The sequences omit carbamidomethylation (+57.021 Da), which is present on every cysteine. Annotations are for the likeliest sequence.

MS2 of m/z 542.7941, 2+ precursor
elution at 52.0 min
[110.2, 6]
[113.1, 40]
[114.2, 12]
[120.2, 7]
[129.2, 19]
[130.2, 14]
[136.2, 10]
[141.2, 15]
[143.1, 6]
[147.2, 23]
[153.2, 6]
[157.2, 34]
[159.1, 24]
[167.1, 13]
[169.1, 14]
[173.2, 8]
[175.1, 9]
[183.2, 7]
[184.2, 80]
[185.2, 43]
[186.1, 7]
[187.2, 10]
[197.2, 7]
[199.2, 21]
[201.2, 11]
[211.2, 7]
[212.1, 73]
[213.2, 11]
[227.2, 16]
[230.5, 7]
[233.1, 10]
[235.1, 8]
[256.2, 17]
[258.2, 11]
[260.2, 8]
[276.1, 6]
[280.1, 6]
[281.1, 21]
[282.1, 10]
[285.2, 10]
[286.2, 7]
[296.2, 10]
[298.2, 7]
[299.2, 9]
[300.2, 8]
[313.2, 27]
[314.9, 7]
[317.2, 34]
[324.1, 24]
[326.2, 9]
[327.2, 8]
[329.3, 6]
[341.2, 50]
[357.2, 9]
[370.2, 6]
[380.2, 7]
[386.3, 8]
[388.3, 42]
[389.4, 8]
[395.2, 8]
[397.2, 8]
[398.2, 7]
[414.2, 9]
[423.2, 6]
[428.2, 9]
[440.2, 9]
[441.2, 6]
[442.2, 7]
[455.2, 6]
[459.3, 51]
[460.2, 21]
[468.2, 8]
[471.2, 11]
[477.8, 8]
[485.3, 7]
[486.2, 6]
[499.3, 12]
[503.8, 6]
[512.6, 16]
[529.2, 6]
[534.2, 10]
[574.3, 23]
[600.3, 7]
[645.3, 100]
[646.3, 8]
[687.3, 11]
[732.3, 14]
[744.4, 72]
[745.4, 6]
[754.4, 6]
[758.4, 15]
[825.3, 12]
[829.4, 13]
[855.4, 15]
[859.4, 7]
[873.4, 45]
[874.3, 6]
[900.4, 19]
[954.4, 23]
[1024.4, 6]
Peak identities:
645.3	y6
184.2	a2
212.1	b2
744.4	y7
459.3	y5
341.2	b3
873.4	y8
388.3	y4
113.1	a1
317.2	y3
313.2	a3
159.1	imm. W
324.1	b3-NH3
147.2	y1
460.2	y5 isotope
129.2	y1-H2O
141.2	b1
825.3	b8
440.2	b4
299.2	y3-H2O
646.3	y6 isotope
260.2	y2
389.4	y4 isotope
442.2	y5-NH3
423.2	b4-NH3
874.3	y8 isotope
370.2	y4-H2O
745.4	y7 isotope
Peptide call: (+26)-NAEVWAAGLK [0.85]
PTMs: an acetaldehyde adduct on the N-terminus
Monoisotopic mass: 1083.5713 Da
Backbone bonds with an ion: 9 of 9

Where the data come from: The digestion used trypsin. Spectra from Orbitrap Fusion Lumos. Fragment masses are of low resolution, good to about 0.5 m/z.